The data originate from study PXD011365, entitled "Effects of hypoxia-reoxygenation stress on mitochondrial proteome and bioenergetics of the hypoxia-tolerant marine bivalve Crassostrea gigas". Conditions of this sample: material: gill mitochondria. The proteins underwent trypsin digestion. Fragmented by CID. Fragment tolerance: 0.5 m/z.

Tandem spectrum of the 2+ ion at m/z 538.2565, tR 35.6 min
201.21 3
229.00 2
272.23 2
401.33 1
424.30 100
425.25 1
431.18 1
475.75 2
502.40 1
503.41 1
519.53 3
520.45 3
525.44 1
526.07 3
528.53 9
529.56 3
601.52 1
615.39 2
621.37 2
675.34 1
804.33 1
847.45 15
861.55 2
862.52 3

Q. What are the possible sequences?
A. DIPEGYEPR [99%]

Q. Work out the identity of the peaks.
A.
201.21  a2
229.00  b2
272.23  y2
424.30  y7(2+)
675.34  b6
847.45  y7

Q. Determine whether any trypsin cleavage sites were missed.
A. Missed sites: 0.